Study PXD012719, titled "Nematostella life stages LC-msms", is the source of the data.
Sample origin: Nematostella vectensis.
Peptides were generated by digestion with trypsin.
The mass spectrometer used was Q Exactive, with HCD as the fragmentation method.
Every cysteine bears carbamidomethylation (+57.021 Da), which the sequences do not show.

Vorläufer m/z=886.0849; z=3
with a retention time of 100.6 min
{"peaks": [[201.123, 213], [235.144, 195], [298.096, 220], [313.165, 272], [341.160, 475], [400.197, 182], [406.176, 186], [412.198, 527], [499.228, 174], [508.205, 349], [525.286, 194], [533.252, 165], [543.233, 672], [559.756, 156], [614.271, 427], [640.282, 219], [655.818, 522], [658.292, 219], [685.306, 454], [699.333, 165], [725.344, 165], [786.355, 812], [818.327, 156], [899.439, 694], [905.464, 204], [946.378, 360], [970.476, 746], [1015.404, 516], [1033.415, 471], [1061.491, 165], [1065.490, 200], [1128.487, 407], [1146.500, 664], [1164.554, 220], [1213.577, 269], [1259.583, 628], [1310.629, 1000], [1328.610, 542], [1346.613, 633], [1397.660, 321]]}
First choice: VYGSHNCGASLLSPGWALTAAHCVQ (very high)
Theoretical neutral mass: 2655.2322 Da; Precursor error: +0.2 ppm; Share of listed intensity explained: 86%; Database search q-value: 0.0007; Source protein: Peptidase S1 domain-containing protein (NEMVEDRAFT_v1g199428, A7RMT5); Position in protein: 50-74; Taxon: Nematostella vectensis; Neutral mass: 2655.233 Da; Order not fixed by the main ion series: V1-N6, G8-A9, G15-W16, C23-Q25
Interpreted peaks: {"y(3)": 406.176, "y(4)": 543.233, "y(5)": 614.271, "y(6)": 685.306, "y(7)": 786.355, "y(8)": 899.439, "y(9)": 970.476, "y(11)": 1213.577, "y(12)": 1310.629, "y(12)^2+": 655.818, "y(13)": 1397.660, "y(13)^2+": 699.333, "b(6)": 658.292, "b(7)": 818.327, "b(9)": 946.378, "b(10)": 1033.415, "b(11)": 1146.500, "b(12)": 1259.583, "b(13)": 1346.613, "b(6)-H2O": 640.282, "b(10)-H2O": 1015.404, "b(10)-H2O^2+": 508.205, "b(11)-H2O": 1128.487, "b(13)-H2O": 1328.610, "a(2)": 235.144, "int SL": 201.123, "int HC": 298.096, "int PGW": 341.160, "int PGWA": 412.198}